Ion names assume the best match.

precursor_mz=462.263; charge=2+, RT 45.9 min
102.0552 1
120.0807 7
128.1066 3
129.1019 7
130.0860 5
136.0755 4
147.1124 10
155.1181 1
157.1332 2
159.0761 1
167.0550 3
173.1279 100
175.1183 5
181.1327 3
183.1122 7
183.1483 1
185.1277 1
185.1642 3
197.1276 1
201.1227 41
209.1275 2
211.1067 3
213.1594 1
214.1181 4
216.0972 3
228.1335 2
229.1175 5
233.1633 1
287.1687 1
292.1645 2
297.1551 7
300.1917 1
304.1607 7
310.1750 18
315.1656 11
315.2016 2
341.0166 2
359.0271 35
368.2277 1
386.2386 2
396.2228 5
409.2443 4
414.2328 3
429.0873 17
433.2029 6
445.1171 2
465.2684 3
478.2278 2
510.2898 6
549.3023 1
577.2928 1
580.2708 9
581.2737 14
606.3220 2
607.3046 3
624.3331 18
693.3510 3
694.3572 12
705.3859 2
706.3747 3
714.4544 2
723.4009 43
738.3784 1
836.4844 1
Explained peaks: 147.11 (y1 +K), 310.18 (y2 +Y), 409.24 (y3 +V), 510.29 (y4 +T), 624.33 (y5 +N), 723.40 (y6 +V), 836.48 (y7 +L), 201.12 (b2 +SL), 300.19 (b3 +V), 414.23 (b4 +N), 129.10 (y1-H2O), 130.09 (y1-NH3), 292.16 (y2-H2O), 606.32 (y5-H2O), 607.30 (y5-NH3), 304.16 (y5-NH3^2), 705.39 (y6-H2O), 706.37 (y6-NH3), 183.11 (b2-H2O), 396.22 (b4-H2O), 173.13 (a2), 386.24 (a4), 185.16 (internal-LV-CO), 213.16 (internal-LV), 214.12 (internal-VN), 216.10 (internal-NT), 297.16 (internal-VNT-H2O), 315.17 (internal-VNT), 478.23 (internal-NTVY), 136.08 (imm Y)
Proposed sequence: SLVNTVYK
Est. probability: 99%
PTMs: none
Cleavages seen: 7 of 7
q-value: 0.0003
Observed mass: 922.511 Da

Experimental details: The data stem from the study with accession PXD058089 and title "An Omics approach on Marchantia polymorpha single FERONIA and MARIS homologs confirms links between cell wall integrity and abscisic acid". Organism: Marchantia polymorpha. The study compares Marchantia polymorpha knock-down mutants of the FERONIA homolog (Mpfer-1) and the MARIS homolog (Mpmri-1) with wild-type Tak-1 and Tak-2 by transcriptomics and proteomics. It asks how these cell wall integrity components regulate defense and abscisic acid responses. Experimental condition: run type: fraction series; material: thallus with rhizoids; pooled conditions: Tak-1, Tak-2, Mpfer-1, Mpmri-1; extract: strong cation exchange fractionation; fraction: SCX fraction 5. The digesting enzyme was trypsin. Peptides were fragmented with HCD and the spectra were recorded on Q Exactive Plus.